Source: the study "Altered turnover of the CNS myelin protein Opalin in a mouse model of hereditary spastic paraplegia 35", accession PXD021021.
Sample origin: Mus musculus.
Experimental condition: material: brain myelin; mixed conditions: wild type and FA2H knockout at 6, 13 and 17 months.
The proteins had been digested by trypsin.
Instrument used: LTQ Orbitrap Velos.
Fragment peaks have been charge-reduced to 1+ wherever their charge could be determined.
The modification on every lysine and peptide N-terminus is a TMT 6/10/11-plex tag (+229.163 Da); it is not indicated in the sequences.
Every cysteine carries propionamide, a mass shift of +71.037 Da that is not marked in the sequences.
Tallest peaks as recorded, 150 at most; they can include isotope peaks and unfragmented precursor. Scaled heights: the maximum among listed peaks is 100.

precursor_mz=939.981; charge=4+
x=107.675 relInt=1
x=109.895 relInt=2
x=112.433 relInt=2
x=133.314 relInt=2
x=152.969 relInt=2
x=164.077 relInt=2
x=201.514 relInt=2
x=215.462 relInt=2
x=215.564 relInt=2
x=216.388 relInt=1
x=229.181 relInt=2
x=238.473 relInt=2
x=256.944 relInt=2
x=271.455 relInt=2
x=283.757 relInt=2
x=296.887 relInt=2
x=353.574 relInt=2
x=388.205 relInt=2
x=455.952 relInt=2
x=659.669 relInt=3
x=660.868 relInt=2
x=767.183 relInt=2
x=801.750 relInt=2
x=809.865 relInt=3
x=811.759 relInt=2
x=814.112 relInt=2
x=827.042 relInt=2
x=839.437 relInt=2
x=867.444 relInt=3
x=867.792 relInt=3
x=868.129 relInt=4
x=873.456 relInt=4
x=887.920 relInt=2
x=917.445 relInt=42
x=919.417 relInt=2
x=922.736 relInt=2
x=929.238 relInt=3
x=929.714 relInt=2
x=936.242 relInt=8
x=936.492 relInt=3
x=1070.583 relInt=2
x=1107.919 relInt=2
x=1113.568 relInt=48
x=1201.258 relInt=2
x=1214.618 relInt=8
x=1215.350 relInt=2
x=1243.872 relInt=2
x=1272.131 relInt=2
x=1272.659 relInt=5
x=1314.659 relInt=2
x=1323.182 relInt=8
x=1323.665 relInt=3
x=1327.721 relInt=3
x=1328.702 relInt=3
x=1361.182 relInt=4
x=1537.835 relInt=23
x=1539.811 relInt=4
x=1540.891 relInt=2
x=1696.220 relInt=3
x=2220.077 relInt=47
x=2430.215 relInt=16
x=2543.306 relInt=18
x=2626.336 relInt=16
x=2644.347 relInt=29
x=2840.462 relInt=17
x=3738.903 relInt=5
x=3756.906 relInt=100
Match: AAADLMAYCEAHAKEDPLLTPVPASENPFR
Confidence: 0.60
Precursor neutral mass: 3755.895 Da
Annotation:
3756.906	parent
1113.568	y10
2220.077	b16
917.445	y8
2644.347	b20
1537.835	y14
2543.306	b19
2840.462	b22
2626.336	b20-H2O
2430.215	b18
1214.618	y11
1361.182	y22²⁺